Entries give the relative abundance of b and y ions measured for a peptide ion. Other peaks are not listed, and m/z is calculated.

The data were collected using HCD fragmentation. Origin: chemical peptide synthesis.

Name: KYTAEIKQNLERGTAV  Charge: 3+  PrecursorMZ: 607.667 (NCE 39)
118.086   22 = y(1)
189.123   17 = y(2)
292.166   22 = b(2)
393.213   6 = b(3)
464.250   10 = b(4)
481.769   2 = b(8)++
503.294   30 = y(5)
558.312   25 = y(10)++
593.293   19 = b(5)
614.854   9 = y(11)++
632.336   45 = y(6)
679.375   7 = y(12)++
706.377   18 = b(6)
714.894   7 = y(13)++
745.420   44 = y(7)
765.418   13 = y(14)++
846.949   7 = y(15)++
852.457   3 = b(15)++
859.463   95 = y(8)
987.522   100 = y(9)
1115.617   53 = y(10)
1228.701   17 = y(11)
1357.743   6 = y(12)
1428.781   3 = y(13)

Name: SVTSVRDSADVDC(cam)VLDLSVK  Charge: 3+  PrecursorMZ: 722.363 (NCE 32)
147.113   35 = y(1)
187.108   62 = b(2)
246.181   14 = y(2)
288.155   12 = b(3)
333.213   22 = y(3)
446.297   35 = y(4)
509.744   8 = b(10)++
559.278   7 = b(11)++
561.324   36 = y(5)
674.408   98 = y(6)
773.477   41 = y(7)
903.453   21 = b(9)
933.507   40 = y(8)
939.467   21 = y(17)++
989.991   93 = y(18)++
1018.480   100 = b(10)
1048.534   54 = y(9)
1117.548   21 = b(11)
1147.603   11 = y(10)
1232.575   22 = b(12)
1392.606   9 = b(13)

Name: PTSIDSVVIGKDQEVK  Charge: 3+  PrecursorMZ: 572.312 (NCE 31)
147.113   50 = y(1)
199.108   40 = b(2)
246.181   35 = y(2)
286.140   7 = b(3)
373.706   4 = y(6)++
399.224   9 = b(4)
402.217   16 = y(7)++
458.759   31 = y(8)++
503.282   14 = y(4)
514.251   17 = b(5)
601.283   11 = b(6)
601.343   8 = y(11)++
606.827   4 = b(12)++
618.309   17 = y(5)
658.856   22 = y(12)++
700.351   28 = b(7)
715.398   27 = y(13)++
735.378   9 = b(14)++
746.404   13 = y(6)
758.914   95 = y(14)++
799.420   15 = b(8)
803.426   86 = y(7)
809.438   100 = y(15)++
916.510   57 = y(8)
1015.578   27 = y(9)

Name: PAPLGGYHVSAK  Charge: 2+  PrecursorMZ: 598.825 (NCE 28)
147.113   4 = y(1)
169.097   23 = b(2)
266.150   4 = b(3)
305.182   2 = y(3)
379.234   2 = b(4)
409.711   2 = y(8)++
514.780   100 = y(10)++
550.298   11 = y(11)++
656.340   19 = b(7)
761.394   4 = y(7)
818.416   15 = y(8)
931.500   5 = y(9)
1028.552   18 = y(10)

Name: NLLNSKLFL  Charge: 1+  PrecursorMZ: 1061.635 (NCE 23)
341.218   7 = b(3)
455.261   5 = b(4)
520.349   9 = y(4)
542.293   12 = b(5)
607.381   12 = y(5)
670.388   23 = b(6)
721.424   13 = y(6)
783.472   100 = b(7)
834.508   6 = y(7)
930.541   85 = b(8)

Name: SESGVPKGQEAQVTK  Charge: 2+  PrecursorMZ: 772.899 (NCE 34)
147.113   18 = y(1)
217.082   29 = b(2)
248.160   23 = y(2)
304.114   7 = b(3)
347.229   10 = y(3)
361.135   22 = b(4)
460.204   9 = b(5)
475.287   6 = y(4)
494.775   5 = y(9)++
543.301   47 = y(10)++
546.325   11 = y(5)
664.862   11 = y(13)++
860.447   24 = y(8)
988.542   11 = y(9)
1085.595   100 = y(10)
1198.570   7 = b(12)
1297.638   5 = b(13)

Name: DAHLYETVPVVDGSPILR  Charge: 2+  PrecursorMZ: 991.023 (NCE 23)
175.119   3 = y(1)
288.203   1 = y(2)
324.130   21 = b(3)
437.214   30 = b(4)
498.340   5 = y(4)
600.278   18 = b(5)
642.393   13 = y(6)
729.320   18 = b(6)
757.420   7 = y(7)
830.368   13 = b(7)
856.489   4 = y(8)
897.991   22 = y(16)++
929.436   42 = b(8)
933.510   10 = y(17)++
955.557   1 = y(9)
1026.489   1 = b(9)
1052.610   100 = y(10)
1125.557   3 = b(10)
1151.678   10 = y(11)
1224.626   2 = b(11)
1252.726   10 = y(12)
1339.653   2 = b(12)
1381.769   8 = y(13)
1544.832   3 = y(14)

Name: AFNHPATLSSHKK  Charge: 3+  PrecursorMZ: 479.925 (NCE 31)
147.113   13 = y(1)
206.637   2 = y(3)++
219.113   26 = b(2)
250.153   5 = y(4)++
275.208   21 = y(2)
293.669   19 = y(5)++
319.656   5 = b(6)++
333.156   3 = b(3)
350.211   12 = y(6)++
370.180   5 = b(7)++
400.735   4 = y(7)++
412.267   14 = y(3)
436.253   2 = y(8)++
470.215   23 = b(4)
484.780   45 = y(9)++
499.299   32 = y(4)
553.309   40 = y(10)++
567.267   5 = b(5)
586.331   100 = y(5)
610.331   72 = y(11)++
638.305   16 = b(6)
646.331   7 = b(12)++
683.865   48 = y(12)++
699.415   22 = y(6)
739.352   39 = b(7)
800.462   18 = y(7)
852.436   5 = b(8)
871.500   11 = y(8)
939.468   1 = b(9)
968.552   78 = y(9)

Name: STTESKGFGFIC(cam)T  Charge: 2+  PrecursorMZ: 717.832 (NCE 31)
120.066   6 = y(1)
189.087   9 = b(2)
280.096   100 = y(2)
290.135   1 = b(3)
393.180   8 = y(3)
419.177   4 = b(4)
506.209   4 = b(5)
521.746   3 = b(10)++
540.249   1 = y(4)
634.304   5 = b(6)
691.326   5 = b(7)
801.360   2 = y(7)
838.394   10 = b(8)
895.416   12 = b(9)
929.455   4 = y(8)
1016.487   10 = y(9)
1042.484   33 = b(10)
1145.530   4 = y(10)
1155.568   28 = b(11)
1246.577   5 = y(11)

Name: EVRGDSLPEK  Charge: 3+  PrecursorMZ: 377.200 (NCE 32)
147.113   39 = y(1)
187.108   27 = y(3)++
276.155   32 = y(2)
373.208   100 = y(3)
385.219   2 = b(3)
451.241   2 = y(8)++
486.292   3 = y(4)
500.775   3 = y(9)++
557.268   23 = b(5)
573.324   1 = y(5)
644.300   32 = b(6)
757.384   2 = b(7)
854.437   1 = b(8)

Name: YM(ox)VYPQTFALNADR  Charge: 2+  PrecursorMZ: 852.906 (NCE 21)
175.119   2 = y(1)
290.146   1 = y(2)
311.106   30 = b(2)
361.183   3 = y(3)
410.174   46 = b(3)
475.226   5 = y(4)
566.791   7 = y(10)++
573.238   43 = b(4)
588.310   4 = y(5)
648.323   6 = y(11)++
659.347   5 = y(6)
670.291   1 = b(5)
697.857   1 = y(12)++
771.375   3 = y(13)++
798.349   2 = b(6)
806.416   5 = y(7)
899.397   2 = b(7)
907.463   5 = y(8)
1035.522   2 = y(9)
1046.465   3 = b(8)
1117.502   2 = b(9)
1132.575   100 = y(10)
1230.586   3 = b(10)
1295.638   20 = y(11)
1344.629   1 = b(11)
1394.706   18 = y(12)
1530.693   1 = b(13)